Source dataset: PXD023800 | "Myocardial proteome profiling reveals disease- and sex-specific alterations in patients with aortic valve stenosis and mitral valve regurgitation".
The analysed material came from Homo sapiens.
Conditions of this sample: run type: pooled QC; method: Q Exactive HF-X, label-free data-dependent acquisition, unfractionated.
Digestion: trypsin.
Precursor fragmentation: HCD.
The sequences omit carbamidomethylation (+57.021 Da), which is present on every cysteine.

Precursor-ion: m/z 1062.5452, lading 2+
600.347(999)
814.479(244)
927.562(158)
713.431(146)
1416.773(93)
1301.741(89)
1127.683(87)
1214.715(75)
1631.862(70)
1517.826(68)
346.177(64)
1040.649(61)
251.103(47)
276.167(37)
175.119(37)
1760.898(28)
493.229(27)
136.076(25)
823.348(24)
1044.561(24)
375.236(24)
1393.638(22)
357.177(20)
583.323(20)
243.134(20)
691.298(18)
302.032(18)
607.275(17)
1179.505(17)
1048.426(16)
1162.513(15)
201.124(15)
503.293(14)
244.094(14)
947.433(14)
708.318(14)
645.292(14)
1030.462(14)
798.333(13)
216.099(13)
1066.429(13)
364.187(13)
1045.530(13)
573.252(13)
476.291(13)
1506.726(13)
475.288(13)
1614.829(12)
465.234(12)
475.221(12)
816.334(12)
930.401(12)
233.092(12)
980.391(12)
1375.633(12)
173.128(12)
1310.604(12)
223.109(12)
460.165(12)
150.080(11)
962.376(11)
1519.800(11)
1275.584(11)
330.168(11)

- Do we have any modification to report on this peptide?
  No, there is none to report.

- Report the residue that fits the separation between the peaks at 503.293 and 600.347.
  It works out to 97.054, which fits proline (P) (residue mass 97.053).

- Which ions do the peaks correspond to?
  {"175.119": "y1", "276.167": "y2", "375.236": "y3", "503.293": "y4", "600.347": "y5", "713.431": "y6", "814.479": "y7", "927.562": "y8", "1040.649": "y9", "1127.683": "y10", "1214.715": "y11", "1301.741": "y12", "1416.773": "y13", "1517.826": "y14", "1631.862": "y15", "1760.898": "y16", "251.103": "b2", "364.187": "b3", "493.229": "b4", "607.275": "b5", "708.318": "b6", "823.348": "b7", "1310.604": "b12", "583.323": "y5-NH3", "1614.829": "y15-NH3", "233.092": "b2-H2O", "346.177": "b3-H2O", "475.221": "b4-H2O", "691.298": "b6-NH3", "980.391": "b9-NH3", "1066.429": "b10-H2O", "1393.638": "b13-H2O", "1506.726": "b14-H2O", "223.109": "a2", "465.234": "a4", "173.128": "int. SI-CO", "201.124": "int. SI", "216.099": "int. NT", "243.134": "int. IE", "244.094": "int. EN", "330.168": "int. SIE", "357.177": "int. IEN", "460.165": "int. ENTD", "136.076": "imm. Y"}

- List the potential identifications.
  YSIENTDSSSLLTIPQVTR
P(correct): 99%
Next best: none